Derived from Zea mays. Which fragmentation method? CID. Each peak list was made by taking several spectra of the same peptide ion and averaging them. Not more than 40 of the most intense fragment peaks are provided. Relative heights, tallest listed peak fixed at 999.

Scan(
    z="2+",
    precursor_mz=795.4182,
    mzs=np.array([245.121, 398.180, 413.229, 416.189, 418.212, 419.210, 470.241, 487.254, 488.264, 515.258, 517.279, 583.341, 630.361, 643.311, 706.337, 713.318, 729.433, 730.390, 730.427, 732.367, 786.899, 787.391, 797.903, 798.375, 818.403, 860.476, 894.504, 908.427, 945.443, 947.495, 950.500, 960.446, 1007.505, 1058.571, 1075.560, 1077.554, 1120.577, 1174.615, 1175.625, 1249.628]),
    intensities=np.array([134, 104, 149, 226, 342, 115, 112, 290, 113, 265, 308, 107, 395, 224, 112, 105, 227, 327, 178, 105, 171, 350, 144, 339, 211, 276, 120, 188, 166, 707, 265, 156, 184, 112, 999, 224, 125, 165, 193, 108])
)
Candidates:
1. MLGNVQSMVLVGWR, probability 0.99
Modifications: none
Molecular formula: C70H116N20O18S2
Intensity explained: 56%
Backbone bonds with an ion: 7 of 13
Assignments:
m/z 1075.560: y9
m/z 947.495: y8
m/z 630.361: y5
m/z 418.212: y3
m/z 517.279: y4
m/z 487.254: a5
m/z 515.258: b5
m/z 729.433: y6
m/z 416.189: b4
m/z 643.311: b6
m/z 1175.625: y10 iso1
m/z 730.427: y6 iso1
m/z 1174.615: y10
m/z 960.446: b9
m/z 419.210: y3 iso1
m/z 488.264: a5 iso1
m/z 713.318: b7-NH3
m/z 398.180: b4-H2O